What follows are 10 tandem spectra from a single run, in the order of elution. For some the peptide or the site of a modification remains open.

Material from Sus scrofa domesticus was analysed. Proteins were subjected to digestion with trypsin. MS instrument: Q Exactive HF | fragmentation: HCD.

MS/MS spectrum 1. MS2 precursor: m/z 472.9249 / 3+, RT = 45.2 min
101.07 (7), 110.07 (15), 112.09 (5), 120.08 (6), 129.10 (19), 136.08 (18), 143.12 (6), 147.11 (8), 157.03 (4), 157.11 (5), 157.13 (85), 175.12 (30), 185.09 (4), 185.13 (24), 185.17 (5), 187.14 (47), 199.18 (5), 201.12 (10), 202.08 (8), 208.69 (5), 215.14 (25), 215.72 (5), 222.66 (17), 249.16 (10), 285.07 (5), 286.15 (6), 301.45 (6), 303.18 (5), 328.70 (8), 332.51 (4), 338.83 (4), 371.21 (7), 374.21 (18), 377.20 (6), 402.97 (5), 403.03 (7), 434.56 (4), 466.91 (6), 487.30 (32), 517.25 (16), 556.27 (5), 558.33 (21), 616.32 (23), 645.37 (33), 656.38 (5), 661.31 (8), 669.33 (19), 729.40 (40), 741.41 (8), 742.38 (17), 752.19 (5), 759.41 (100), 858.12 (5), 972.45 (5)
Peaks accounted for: 175.12 (y1) | 222.66 (y3(2+)) | 656.38 (y5) | 328.70 (y5(2+)) | 661.31 (b6) | 972.45 (b9) | 556.27 (b5-H2O) | 466.91 (parent-NH3(3+)) | 112.09 (immonium R-NH3)
Peptide: RC[+57.0215]GVTSVPDIRR as its M+1 isotope
Estimated probability: 45%
Also possible: none of these - 55%
Measured neutral mass: 1415.753 Da (M+1 peak)

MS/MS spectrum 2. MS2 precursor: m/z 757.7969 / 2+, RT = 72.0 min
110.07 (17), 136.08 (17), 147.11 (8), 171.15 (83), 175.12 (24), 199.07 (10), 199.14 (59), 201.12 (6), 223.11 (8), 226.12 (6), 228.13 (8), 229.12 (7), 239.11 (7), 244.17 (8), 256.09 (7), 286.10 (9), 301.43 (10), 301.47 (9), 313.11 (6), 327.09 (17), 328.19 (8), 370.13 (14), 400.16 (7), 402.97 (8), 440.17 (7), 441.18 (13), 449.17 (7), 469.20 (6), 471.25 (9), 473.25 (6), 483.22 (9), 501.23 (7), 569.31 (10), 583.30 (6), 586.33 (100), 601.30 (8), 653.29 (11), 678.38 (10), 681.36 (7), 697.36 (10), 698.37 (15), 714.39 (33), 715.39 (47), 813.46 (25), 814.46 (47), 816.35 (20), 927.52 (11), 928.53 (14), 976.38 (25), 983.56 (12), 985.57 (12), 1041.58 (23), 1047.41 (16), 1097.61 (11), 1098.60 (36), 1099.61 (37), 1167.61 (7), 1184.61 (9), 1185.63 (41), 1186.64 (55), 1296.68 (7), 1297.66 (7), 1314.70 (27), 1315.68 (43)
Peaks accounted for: 175.12 (y1) | 653.29 (y5) | 816.35 (y6) | 976.38 (y7) | 1047.41 (y8) | 400.16 (y6-NH3(2+)) | 199.07 (b2-H2O) | 286.10 (b3-H2O) | 449.17 (b4-H2O) | 136.08 (immonium Y)
Peptide: ESSYAC[+57.0215]YYDEAR as its M+1 isotope
Estimated probability: 90%
Mods: carbamidomethylation on C6; Theoretical neutral mass: 1512.5827 Da; From protein: Legumain (LGMN, A0A0B8RSP0); Residues: 214-225; Measured neutral mass: 1513.579 Da (M+1 peak)

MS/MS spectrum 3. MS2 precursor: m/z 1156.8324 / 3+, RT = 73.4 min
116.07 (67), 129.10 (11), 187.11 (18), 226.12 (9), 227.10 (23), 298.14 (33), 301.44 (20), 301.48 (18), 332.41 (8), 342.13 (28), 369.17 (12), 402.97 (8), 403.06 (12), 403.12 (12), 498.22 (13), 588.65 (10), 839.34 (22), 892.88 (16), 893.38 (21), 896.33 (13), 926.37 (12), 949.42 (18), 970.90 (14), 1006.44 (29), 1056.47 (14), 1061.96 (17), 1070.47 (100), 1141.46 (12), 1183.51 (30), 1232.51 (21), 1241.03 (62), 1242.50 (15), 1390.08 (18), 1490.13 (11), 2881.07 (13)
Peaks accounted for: 116.07 (y1) | 187.11 (y2) | 892.88 (b15(2+)) | 949.42 (b16(2+)) | 1006.44 (b17(2+)) | 1070.47 (b18(2+)) | 1183.51 (b20(2+)) | 1241.03 (b21(2+)) | 226.12 (y3-H2O) | 1061.96 (b18-NH3(2+)) | 1232.51 (b21-NH3(2+)) | 227.10 (PE internal) | 298.14 (APE internal) | 342.13 (PED internal) | 498.22 (PEAAE internal) | 893.38 (b15(2+) 13C)
Peptide: KAPENQEEDEEERAELNQPEDPEAAESSAGAP as its M+2 isotope
Estimated probability: 85%
Also possible: none of these - 15%
Mods: none; Theoretical neutral mass: 3465.4928 Da; Measured neutral mass: 3467.475 Da (M+2 peak)

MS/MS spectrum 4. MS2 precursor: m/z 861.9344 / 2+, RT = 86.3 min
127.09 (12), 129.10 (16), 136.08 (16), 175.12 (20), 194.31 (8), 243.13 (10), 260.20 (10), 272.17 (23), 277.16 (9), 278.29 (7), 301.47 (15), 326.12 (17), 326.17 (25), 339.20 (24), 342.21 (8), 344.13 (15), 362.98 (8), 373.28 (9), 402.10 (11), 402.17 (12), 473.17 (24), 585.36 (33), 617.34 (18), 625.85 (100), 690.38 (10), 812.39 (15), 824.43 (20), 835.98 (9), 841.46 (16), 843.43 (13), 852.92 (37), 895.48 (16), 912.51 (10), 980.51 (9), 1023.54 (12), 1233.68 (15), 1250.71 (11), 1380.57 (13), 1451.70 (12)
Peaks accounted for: 175.12 (y1) | 272.17 (y2) | 841.46 (y8) | 912.51 (y9) | 1250.71 (y12) | 625.85 (y12(2+)) | 690.38 (y13(2+)) | 344.13 (b3) | 473.17 (b4) | 1451.70 (b14) | 824.43 (y8-NH3) | 895.48 (y9-NH3) | 1023.54 (y10-NH3) | 1233.68 (y12-NH3) | 617.34 (y12-NH3(2+)) | 326.12 (b3-H2O) | 852.92 (parent-H2O(2+)) | 243.13 (LE internal) | 339.20 (PLQ internal)
Peptide: C[+39.9949]SLEPLQAGSAPTRPR
Estimated probability: 40%
Also possible: none of these - 60%
Measured neutral mass: 1721.854 Da

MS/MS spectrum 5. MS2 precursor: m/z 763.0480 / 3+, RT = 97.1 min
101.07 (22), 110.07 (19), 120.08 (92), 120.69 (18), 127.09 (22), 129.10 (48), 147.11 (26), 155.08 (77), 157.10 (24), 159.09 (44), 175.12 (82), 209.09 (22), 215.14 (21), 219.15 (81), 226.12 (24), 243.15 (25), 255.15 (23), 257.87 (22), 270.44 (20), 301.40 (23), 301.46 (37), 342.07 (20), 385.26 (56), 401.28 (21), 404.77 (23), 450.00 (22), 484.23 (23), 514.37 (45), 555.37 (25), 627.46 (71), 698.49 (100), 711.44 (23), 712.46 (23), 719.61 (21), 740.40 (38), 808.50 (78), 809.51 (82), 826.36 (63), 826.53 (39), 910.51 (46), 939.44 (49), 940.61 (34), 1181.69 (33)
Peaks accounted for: 175.12 (y1) | 401.28 (y3) | 514.37 (y4) | 627.46 (y5) | 698.49 (y6) | 826.53 (y7) | 940.61 (y8) | 1181.69 (y11) | 219.15 (a2) | 101.07 (immonium Q) | 110.07 (immonium H) | 120.08 (immonium F)
Peptide: VFDNTC[+57.0215]HSGSPGSNQALLLLR as its M+1 isotope
Estimated probability: 90%
Mods: carbamidomethylation on C6; Theoretical neutral mass: 2285.1223 Da; Measured neutral mass: 2286.122 Da (M+1 peak)

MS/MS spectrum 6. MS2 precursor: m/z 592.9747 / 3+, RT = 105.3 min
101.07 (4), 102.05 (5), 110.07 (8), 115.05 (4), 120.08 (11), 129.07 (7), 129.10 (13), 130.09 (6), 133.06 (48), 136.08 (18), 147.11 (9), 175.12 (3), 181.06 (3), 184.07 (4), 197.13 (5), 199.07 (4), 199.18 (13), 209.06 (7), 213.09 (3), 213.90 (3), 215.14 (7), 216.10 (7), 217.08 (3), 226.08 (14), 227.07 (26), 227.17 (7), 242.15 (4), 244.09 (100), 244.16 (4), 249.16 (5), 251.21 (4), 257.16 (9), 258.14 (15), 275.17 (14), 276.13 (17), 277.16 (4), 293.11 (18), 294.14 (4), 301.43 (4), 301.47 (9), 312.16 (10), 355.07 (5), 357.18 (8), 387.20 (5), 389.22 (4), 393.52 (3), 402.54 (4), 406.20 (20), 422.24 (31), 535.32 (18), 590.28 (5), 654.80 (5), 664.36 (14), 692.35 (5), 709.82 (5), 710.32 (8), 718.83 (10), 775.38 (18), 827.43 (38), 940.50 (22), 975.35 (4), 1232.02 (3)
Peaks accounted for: 175.12 (y1) | 692.35 (y5) | 590.28 (y9(2+)) | 654.80 (y10(2+)) | 718.83 (y11(2+)) | 775.38 (y12(2+)) | 227.17 (b2) | 709.82 (y11-H2O(2+)) | 710.32 (y11-NH3(2+)) | 199.18 (a2) | 101.07 (immonium Q) | 102.05 (immonium E)
Peptide: LLIQESVWDETMRR as its M+1 isotope
Estimated probability: 90%
Mods: none; Theoretical neutral mass: 1774.9036 Da; Measured neutral mass: 1775.902 Da (M+1 peak)

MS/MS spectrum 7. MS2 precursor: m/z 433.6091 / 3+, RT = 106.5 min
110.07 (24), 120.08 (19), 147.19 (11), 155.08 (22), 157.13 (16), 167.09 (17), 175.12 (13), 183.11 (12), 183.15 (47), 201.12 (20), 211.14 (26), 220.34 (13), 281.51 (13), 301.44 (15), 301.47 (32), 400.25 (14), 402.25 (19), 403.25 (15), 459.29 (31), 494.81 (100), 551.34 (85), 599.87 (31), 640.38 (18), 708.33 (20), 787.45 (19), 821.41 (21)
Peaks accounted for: 175.12 (y1) | 459.29 (y7(2+)) | 494.81 (y8(2+)) | 551.34 (y9(2+)) | 599.87 (y10(2+)) | 400.25 (y10(3+)) | 640.38 (y5-NH3) | 787.45 (y6-NH3) | 183.15 (PL-CO internal) | 211.14 (PL internal) | 120.08 (immonium F)
Peptide: VPLALFVLNRR as its M+1 isotope
Estimated probability: 99%
Mods: none; Theoretical neutral mass: 1296.8030 Da; Measured neutral mass: 1297.805 Da (M+1 peak)

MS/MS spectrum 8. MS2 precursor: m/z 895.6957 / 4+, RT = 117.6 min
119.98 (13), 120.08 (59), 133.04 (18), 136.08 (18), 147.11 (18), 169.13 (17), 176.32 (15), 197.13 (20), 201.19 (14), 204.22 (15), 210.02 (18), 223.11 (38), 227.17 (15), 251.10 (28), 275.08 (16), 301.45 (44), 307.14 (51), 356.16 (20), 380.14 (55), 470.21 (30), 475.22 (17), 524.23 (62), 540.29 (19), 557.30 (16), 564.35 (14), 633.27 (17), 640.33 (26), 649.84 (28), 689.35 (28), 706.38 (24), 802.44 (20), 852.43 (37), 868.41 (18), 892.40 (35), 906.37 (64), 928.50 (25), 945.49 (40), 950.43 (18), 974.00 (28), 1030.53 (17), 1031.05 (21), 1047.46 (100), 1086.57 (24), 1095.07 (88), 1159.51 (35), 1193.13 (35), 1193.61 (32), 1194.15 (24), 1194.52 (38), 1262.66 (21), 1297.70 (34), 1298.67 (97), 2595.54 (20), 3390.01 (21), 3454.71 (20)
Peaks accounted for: 147.11 (y1) | 1047.46 (y9) | 524.23 (y9(2+)) | 1194.52 (y10) | 945.49 (b18(2+)) | 974.00 (b19(2+)) | 1095.07 (b21(2+)) | 1193.13 (b23(2+)) | 120.08 (immonium F) | 136.08 (immonium Y)
Peptide: GIYLRDPIQVAAPSDHGVGIEPVFPENTENSEK as its M+1 isotope
Estimated probability: 60%
Also possible: none of these - 40%
Measured neutral mass: 3578.754 Da (M+1 peak)

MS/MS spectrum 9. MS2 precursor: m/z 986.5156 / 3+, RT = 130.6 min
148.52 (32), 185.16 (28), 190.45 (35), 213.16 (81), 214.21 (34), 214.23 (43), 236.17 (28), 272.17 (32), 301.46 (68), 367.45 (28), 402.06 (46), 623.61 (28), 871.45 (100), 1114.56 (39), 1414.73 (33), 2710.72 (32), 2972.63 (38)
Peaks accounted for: 871.45 (y9) | 1114.56 (y11) | 213.16 (b2) | 185.16 (a2)
Peptide: VLIFQEENEIPANVFVKDPVSSPAEGK as its M+1 isotope
Estimated probability: 55%
Also possible: none of these - 45%
Measured neutral mass: 2956.525 Da (M+1 peak)

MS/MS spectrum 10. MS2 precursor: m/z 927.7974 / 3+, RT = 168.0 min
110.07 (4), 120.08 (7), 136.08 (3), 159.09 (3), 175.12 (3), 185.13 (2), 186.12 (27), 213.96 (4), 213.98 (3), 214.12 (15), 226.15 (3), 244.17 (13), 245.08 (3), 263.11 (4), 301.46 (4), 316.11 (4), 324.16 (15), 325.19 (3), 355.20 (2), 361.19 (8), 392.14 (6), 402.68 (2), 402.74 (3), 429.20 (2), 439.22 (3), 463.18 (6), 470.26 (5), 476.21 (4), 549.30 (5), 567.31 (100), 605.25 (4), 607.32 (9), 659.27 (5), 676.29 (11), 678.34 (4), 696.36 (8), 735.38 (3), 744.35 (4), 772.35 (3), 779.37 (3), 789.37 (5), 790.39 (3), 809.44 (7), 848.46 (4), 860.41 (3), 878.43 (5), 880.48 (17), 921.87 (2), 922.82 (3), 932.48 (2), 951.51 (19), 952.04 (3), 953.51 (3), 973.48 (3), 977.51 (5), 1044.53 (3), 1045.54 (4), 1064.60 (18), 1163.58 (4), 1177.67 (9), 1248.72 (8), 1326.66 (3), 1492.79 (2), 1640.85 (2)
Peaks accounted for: 175.12 (y1) | 324.16 (b3) | 973.48 (b18(2+)) | 1045.54 (b20(2+)) | 735.38 (b13-NH3(2+)) | 159.09 (immonium W)
Peptide: EPPPLWGGPRGWRMSLAGSGVESEAR as its M+2 isotope
Estimated probability: 25%
Also possible: MTADGRTAFTRWSVLNLASSC[+57.0215]LPAR - 10%; none of these - 65%
The evidence is split between these peptides.
Measured neutral mass: 2780.370 Da (M+2 peak)